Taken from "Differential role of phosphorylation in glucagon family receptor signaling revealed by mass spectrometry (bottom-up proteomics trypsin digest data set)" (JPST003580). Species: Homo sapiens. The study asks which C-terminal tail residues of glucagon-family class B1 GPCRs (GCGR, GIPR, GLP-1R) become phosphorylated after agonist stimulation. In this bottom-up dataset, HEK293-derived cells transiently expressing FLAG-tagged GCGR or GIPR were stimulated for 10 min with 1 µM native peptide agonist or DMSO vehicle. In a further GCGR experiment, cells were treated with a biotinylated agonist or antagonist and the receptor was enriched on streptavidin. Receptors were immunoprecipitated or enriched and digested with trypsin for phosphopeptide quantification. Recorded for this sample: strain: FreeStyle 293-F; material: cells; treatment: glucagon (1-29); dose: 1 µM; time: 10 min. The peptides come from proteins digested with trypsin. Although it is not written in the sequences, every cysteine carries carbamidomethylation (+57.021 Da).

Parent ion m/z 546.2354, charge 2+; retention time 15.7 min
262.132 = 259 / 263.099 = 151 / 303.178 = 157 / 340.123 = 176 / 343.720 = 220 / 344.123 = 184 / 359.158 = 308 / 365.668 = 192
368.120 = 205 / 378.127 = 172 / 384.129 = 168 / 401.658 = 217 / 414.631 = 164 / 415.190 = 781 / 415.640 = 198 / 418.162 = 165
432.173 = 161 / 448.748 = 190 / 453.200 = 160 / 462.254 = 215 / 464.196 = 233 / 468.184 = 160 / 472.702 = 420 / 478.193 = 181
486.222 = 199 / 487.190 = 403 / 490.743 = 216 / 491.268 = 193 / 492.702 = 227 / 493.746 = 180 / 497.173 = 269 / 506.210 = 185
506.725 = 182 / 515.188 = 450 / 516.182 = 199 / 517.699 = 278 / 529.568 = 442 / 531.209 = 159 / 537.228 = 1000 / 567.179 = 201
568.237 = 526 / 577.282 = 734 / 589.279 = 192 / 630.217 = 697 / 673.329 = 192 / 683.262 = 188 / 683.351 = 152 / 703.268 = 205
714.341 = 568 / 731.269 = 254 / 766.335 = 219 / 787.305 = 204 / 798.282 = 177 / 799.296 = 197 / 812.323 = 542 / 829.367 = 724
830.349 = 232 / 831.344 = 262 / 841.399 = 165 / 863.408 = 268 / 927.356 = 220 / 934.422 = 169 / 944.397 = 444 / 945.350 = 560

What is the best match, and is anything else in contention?
FDDHDTVDK
Estimated confidence: 0.99

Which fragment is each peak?
263.099 -> b2 | 368.120 -> internal DDH | 378.127 -> b3 | 415.190 -> y7++ | 462.254 -> y4 | 464.196 -> y8-NH3++ | 472.702 -> y8++ | 487.190 -> a4 | 497.173 -> b4-H2O | 515.188 -> b4 | 537.228 -> parent-H2O++ | 577.282 -> y5 | 630.217 -> b5 | 703.268 -> a6 | 714.341 -> y6 | 731.269 -> b6 | 812.323 -> b7-H2O | 829.367 -> y7 | 927.356 -> b8-H2O | 944.397 -> y8 | 945.350 -> b8

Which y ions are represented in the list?
y4, y5, y6, y7 and y8.